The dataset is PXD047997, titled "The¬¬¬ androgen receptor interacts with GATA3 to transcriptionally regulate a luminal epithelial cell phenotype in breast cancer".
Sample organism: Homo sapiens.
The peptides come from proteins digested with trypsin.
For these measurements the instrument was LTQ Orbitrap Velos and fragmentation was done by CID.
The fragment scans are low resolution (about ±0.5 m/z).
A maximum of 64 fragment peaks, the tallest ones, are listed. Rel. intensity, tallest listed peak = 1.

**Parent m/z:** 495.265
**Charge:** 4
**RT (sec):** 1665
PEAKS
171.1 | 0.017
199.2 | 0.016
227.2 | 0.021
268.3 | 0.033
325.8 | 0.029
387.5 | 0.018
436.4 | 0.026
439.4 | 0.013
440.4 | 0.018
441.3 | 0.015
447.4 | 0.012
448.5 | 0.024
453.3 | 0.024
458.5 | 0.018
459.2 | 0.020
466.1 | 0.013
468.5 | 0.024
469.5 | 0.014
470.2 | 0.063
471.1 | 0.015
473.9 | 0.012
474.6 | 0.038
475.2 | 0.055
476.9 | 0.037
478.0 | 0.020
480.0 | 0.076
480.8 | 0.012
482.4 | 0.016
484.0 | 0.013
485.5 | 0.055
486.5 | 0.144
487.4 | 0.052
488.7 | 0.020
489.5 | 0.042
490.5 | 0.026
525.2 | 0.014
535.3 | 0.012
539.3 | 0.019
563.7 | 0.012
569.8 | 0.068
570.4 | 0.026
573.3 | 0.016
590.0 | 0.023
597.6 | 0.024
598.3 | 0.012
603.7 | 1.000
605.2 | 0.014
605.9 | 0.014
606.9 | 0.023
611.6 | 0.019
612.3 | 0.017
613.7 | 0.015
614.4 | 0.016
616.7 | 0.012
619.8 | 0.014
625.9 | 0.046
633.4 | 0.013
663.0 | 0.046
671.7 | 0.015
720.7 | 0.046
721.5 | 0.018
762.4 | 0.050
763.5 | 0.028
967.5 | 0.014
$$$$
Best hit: AVLLGATFLIDYMFFEK (90%)
Mods: none
Elemental formula: C97H144N18O24S
Bonds covered: 2 of 16
Protein: Phospholipid scramblase 3 (PLSCR3, Q9NRY6)
Position in protein: 268-284
Precursor neutral mass: 1977.031 Da
Order taken from the database: A1-F8, L9-M13, F14-K17
Assigned peaks:
| m/z | ion |
|---|---|
| 570.4 | y4 |
| 603.7 | y9++ |
| 436.4 | b5-H2O |